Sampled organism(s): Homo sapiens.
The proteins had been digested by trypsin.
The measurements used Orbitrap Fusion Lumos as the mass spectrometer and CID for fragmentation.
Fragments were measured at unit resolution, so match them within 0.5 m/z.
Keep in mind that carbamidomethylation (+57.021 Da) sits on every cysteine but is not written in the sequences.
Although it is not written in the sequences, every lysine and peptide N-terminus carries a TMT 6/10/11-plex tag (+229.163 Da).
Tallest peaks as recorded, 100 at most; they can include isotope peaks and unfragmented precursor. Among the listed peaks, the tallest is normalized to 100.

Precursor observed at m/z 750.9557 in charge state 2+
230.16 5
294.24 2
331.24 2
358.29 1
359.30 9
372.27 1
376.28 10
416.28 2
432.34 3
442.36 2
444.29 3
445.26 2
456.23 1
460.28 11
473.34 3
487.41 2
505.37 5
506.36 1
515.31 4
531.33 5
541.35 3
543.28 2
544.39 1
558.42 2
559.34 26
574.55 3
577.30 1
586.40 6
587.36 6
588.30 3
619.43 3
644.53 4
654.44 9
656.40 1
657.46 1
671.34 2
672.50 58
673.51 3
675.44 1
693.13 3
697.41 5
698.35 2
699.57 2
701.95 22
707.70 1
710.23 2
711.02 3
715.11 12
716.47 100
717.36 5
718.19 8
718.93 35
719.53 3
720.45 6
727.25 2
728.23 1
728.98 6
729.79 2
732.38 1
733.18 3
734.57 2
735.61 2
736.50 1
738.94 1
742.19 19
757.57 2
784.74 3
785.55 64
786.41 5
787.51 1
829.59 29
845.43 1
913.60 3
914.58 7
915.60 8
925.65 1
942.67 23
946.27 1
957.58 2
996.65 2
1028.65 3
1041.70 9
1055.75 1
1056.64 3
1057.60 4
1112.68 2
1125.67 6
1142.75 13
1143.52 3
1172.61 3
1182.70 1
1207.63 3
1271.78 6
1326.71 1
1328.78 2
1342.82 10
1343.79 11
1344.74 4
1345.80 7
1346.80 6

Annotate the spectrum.
376.28 y1, 505.37 y2, 619.43 y3, 716.47 y4, 829.59 y5, 942.67 y6, 1041.70 y7, 1142.75 y8, 359.30 b1, 460.28 b2, 559.34 b3, 672.50 b4, 785.55 b5, 996.65 b7, 541.35 b3-H2O, 654.44 b4-H2O, 331.24 a1, 432.34 a2, 531.33 a3, 644.53 a4, 757.57 a5, 742.19 precursor-H2O++, 506.36 y2 13C, 673.51 b4 13C, 717.36 y4 13C, 786.41 b5 13C

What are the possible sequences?
ETVIIPNEK - confident, 99%

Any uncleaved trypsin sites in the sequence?
Missed sites: 0.

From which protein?
Mimecan (OGN, P20774), residues 61 to 69.

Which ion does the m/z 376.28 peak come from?
Identity of m/z 376.28: y1 - the last residue (K), charge 1+.

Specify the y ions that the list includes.
y1, y2, y3, y4, y5, y6, y7 and y8.